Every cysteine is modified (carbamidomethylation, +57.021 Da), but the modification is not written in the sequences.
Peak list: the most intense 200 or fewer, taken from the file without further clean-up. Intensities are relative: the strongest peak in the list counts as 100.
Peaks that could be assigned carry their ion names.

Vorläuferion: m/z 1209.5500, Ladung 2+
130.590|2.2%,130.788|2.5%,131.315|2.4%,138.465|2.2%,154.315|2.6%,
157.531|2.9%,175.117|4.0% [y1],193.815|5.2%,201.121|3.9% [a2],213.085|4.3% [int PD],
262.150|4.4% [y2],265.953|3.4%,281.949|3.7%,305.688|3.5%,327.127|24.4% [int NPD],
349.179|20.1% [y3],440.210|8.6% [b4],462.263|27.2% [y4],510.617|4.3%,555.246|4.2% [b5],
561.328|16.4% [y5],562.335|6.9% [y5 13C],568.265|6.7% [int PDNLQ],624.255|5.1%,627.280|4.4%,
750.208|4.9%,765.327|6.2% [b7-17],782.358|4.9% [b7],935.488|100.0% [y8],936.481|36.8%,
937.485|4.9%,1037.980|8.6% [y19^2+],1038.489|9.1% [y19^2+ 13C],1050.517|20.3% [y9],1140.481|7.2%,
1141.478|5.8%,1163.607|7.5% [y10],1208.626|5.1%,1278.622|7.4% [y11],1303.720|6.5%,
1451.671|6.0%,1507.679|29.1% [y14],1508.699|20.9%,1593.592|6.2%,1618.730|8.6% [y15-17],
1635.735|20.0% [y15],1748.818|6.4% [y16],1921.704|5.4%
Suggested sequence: DLNPDNLQGGDDLDPNYVLSSR picked at isotope +1
ID confidence: 0.70
Competing matches: DLN[Deamidated]PDNLQGGDDLDPNYVLSSR, 0.10; DLNPDN[Deamidated]LQGGDDLDPNYVLSSR, 0.05
Protein: Creatine kinase B-type (CKB, P12277)
Species: Homo sapiens
Observed mass: 2417.085 Da (M+1 peak)

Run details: The specimen is from Homo sapiens. Precursors were fragmented using HCD.